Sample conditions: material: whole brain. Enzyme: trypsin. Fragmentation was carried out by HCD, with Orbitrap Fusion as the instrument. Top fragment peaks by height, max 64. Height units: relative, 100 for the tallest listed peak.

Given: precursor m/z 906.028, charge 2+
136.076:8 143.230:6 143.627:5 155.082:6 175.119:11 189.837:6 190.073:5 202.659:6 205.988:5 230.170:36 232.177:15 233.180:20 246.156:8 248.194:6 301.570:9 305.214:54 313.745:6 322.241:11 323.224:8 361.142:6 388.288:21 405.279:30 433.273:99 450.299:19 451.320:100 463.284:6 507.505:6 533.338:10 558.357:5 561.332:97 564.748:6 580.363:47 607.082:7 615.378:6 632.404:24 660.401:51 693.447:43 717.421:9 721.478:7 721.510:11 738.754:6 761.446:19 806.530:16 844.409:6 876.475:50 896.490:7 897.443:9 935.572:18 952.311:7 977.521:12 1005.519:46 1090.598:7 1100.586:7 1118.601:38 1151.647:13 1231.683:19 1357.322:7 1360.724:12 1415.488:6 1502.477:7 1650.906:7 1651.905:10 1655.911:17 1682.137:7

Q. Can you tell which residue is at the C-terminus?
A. Lysine, K.

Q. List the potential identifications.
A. (+304.21)-QQVTDELLEK(+304.21) (0.99)

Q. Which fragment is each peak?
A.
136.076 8 ?
143.230 6 ?
143.627 5 ?
155.082 6 ?
175.119 11 ?
189.837 6 ?
190.073 5 ?
202.659 6 ?
205.988 5 ?
230.170 36 ?
232.177 15 ?
233.180 20 ?
246.156 8 ?
248.194 6 ?
301.570 9 ?
305.214 54 intact tag
313.745 6 ?
322.241 11 ?
323.224 8 ?
361.142 6 ?
388.288 21 ?
405.279 30 a1
433.273 99 b1
450.299 19 ?
451.320 100 y1
463.284 6 ?
507.505 6 ?
533.338 10 a2
558.357 5 ?
561.332 97 b2
564.748 6 ?
580.363 47 y2
607.082 7 ?
615.378 6 ?
632.404 24 a3
660.401 51 b3
693.447 43 y3
717.421 9 ?
721.478 7 ?
721.510 11 ?
738.754 6 ?
761.446 19 b4
806.530 16 y4
844.409 6 ?
876.475 50 b5
896.490 7 ?
897.443 9 ?
935.572 18 y5
952.311 7 ?
977.521 12 a6
1005.519 46 b6
1090.598 7 ?
1100.586 7 b7-H2O
1118.601 38 b7
1151.647 13 y7
1231.683 19 b8
1357.322 7 ?
1360.724 12 b9
1415.488 6 ?
1502.477 7 ?
1650.906 7 ?
1651.905 10 ?
1655.911 17 ?
1682.137 7 ?

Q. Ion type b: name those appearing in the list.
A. b1, b2, b3, b4, b5, b6, b7, b8 and b9.

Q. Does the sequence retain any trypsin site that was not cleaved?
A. None were missed.

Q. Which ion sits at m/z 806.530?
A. Peak at m/z 806.530, assigned y4: the last 4 residues (LLEK), charge 1+.